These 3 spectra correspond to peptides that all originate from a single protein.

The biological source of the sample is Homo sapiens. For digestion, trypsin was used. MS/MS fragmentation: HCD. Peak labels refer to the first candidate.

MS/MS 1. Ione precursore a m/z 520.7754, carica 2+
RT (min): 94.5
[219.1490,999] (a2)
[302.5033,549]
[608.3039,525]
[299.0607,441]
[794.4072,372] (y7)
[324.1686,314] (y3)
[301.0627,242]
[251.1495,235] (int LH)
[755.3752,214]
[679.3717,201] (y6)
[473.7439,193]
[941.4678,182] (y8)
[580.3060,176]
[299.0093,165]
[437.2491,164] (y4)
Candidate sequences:
  VFDLELHPA (0.99)

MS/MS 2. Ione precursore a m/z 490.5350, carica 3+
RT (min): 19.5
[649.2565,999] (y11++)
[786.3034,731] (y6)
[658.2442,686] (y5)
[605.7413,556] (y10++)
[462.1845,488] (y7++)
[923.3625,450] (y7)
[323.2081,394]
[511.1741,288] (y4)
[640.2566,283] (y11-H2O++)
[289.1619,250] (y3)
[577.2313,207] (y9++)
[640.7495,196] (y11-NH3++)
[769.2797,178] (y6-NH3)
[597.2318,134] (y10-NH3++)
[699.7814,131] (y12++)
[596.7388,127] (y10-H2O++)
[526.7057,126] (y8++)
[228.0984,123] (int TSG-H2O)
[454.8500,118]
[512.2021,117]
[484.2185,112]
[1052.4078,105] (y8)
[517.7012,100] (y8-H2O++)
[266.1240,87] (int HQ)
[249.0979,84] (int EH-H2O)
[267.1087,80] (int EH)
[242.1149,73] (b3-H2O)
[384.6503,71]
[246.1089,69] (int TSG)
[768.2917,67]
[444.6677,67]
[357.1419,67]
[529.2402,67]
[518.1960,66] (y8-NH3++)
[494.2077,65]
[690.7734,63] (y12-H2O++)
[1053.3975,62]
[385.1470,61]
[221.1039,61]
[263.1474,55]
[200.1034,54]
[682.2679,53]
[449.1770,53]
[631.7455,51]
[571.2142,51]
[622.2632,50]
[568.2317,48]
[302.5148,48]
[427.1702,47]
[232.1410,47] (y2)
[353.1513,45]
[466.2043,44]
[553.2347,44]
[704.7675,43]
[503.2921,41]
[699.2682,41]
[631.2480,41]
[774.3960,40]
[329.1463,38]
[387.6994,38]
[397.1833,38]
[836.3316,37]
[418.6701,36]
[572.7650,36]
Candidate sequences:
  ATSGTEHQFC(+119.00)GGR (0.90)

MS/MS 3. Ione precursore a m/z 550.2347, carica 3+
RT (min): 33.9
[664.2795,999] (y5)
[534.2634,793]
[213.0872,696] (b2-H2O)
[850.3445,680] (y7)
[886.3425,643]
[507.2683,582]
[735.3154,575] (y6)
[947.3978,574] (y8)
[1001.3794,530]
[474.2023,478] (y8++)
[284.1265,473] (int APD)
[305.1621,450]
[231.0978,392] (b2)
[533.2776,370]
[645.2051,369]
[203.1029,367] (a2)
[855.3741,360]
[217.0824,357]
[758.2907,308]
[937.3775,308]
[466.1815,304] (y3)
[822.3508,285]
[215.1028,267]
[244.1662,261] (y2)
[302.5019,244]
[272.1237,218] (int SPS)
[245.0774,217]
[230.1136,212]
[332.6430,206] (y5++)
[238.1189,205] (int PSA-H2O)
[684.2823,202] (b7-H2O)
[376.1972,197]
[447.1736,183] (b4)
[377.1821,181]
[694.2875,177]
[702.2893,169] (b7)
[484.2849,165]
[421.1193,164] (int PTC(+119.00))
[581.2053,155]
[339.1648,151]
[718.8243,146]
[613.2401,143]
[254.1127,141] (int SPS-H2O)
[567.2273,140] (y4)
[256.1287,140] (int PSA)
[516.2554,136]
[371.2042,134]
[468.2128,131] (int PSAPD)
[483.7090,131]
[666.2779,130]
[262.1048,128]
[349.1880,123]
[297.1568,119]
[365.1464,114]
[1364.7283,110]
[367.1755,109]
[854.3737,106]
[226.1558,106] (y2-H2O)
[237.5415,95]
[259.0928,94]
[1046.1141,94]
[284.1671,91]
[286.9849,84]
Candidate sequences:
  TEESPSAPDAPTC(+119.00)PK (0.90)

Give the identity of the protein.
Procollagen C-endopeptidase enhancer 1 (PCOLCE, Q15113).

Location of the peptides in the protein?
VFDLELHPA (81-89), ATSGTEHQFCGGR (150-162), TEESPSAPDAPTCPK (306-320).

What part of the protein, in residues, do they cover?
They cover 37 of 449 residues (8%).